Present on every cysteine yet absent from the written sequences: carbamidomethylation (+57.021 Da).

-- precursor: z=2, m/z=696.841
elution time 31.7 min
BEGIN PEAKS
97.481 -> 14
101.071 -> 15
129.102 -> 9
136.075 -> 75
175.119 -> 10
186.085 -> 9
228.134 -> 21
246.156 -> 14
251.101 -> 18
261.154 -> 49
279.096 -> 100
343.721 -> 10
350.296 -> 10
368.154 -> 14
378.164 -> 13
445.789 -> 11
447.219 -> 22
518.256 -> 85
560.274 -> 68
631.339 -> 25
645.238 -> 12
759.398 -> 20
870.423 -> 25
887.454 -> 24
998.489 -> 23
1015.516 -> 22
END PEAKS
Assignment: YDVQQQIAADNK (firm, 99%)
Formula: C59H93N17O22
Calculated monoisotopic mass: 1391.6681 Da
Matched intensity: 76%
Neutral mass: 1391.667 Da
Residues whose order the peaks leave open: Y1-D2, A9-D10, N11-K12
Peak assignments:
imm Q	101.071
y(1)-H2O	129.102
imm Y	136.075
int VQ	228.134
a(2)	251.101
y(2)	261.154
b(2)	279.096
b(3)	378.164
y(4)	447.219
y(5)	518.256
y(6)	631.339
y(7)	759.398
y(8)-NH3	870.423
y(8)	887.454
y(9)-NH3	998.489
y(9)	1015.516

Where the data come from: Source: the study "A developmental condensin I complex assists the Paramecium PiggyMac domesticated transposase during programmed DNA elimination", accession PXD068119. The sample under study is from Paramecium tetraurelia. Peptides were generated by digestion with trypsin. The spectra were recorded on timsTOF Pro 2.